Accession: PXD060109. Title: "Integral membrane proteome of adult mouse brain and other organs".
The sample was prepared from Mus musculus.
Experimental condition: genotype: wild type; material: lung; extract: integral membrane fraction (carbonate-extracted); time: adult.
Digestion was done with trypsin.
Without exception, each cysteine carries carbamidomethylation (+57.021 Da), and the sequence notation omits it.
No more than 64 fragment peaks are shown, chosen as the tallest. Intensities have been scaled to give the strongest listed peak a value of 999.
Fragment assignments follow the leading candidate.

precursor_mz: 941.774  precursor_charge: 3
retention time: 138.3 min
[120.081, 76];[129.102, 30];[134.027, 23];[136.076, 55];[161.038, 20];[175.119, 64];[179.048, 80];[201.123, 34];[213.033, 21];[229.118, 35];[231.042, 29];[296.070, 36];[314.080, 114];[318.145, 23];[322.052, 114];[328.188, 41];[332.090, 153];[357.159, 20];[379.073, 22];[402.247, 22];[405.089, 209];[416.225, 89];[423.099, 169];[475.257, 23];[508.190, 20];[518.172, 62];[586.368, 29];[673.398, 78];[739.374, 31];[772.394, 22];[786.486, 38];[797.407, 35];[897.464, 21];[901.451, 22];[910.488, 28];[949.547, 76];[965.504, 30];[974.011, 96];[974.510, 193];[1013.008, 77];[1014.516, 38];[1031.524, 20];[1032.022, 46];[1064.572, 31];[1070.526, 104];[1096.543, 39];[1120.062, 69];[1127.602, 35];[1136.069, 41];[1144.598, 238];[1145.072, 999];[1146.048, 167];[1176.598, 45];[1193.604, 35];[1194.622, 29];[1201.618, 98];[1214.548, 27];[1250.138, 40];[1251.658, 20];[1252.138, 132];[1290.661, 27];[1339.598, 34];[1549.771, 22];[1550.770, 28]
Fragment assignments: 136.076: Imm-Y, 175.119: y(1), 201.123: internal LS, 229.118: internal VE, 357.159: internal PCV, 402.247: y(3), 586.368: y(5), 673.398: y(6), 786.486: y(7), 901.451: y(15)-NH3++, 949.547: y(8), 965.504: y(16)-H2O++, 974.510: y(16)++, 1032.022: y(17)++, 1064.572: y(9), 1096.543: y(18)++, 1136.069: y(19)-H2O++, 1145.072: y(19)++, 1176.598: y(10)-NH3, 1193.604: y(10), 1201.618: y(20)++, 1252.138: y(21)++, 1549.771: y(13), 1550.770: y(13) M+1
Best match: CCTLPEDQ[+0.9840]RLPCVEDYLSAILNR
Posterior probability: 0.90
Modified residues: deamidation on Q8
Monoisotopic mass: 2822.3037 Da
Bond coverage: 15 of 22
Precursor neutral mass: 2822.300 Da
Residues whose order the peaks leave open: Q8-L10, P11-V13, A19-I20, L21-N22